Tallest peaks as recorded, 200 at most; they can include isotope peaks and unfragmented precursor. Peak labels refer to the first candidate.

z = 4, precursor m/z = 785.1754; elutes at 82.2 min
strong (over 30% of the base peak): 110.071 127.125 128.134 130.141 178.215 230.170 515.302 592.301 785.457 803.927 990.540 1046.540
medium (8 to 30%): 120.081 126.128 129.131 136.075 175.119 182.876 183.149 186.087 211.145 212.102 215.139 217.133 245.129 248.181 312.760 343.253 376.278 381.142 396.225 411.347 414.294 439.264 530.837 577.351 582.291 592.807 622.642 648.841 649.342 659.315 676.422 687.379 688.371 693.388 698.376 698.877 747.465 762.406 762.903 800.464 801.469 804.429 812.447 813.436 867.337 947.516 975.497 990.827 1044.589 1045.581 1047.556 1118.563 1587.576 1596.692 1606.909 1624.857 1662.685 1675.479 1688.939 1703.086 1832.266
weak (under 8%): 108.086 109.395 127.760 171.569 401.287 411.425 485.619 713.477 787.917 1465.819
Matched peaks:
- y1, 175.119
- y6, 687.379
- y7, 800.464
- y9, 1044.589
- b1, 343.253
- b3, 515.302
- b7, 975.497
- b8, 1046.540
- b9(2+), 592.301
- b10(2+), 648.841
- b11(2+), 698.376
- b12(2+), 762.406
- b13, 1624.857
- b16(2+), 990.540
- b17(2+), 1047.556
- b13-18(2+), 803.927
- int(NP), 212.102
- int(TI), 215.139
- int(PF-28), 217.133
- int(PF), 245.129
- immonium H, 110.071
- immonium F, 120.081
- immonium Y, 136.075
- cleaved tag, 230.170
- tag reporter, 126.128
- tag reporter, 127.125
- tag reporter, 128.134
- tag reporter, 129.131
- tag reporter, 130.141
- b9(2+) 13C, 592.807
- b10(2+) 13C, 649.342
- b11(2+) 13C, 698.877
- b12(2+) 13C, 762.903
- y7 13C, 801.469
- b13-18(2+) 13C, 804.429
Rank 1: [+229.1629]-LGDPAEYAHLVQTIIENPFLNGEVIR (high)
Molecular formula: C140[13C]4H226N35[15N]O42 | Monoisotopic mass: 3136.6760 Da | Mass error: -1.1 ppm | Intensity explained: 56% | Cleavages seen: 14 of 25 | Protein's organism: Mus musculus | Residues whose order the peaks leave open: G2-D3, P4-Y7, I14-E16, P18-F19, N21-I25

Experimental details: Sampled organism(s): Mus musculus. Sample details: run type: fraction series; material: soleus muscle. The proteins were cleaved with trypsin. Which instrument and fragmentation? LTQ Orbitrap Elite and HCD.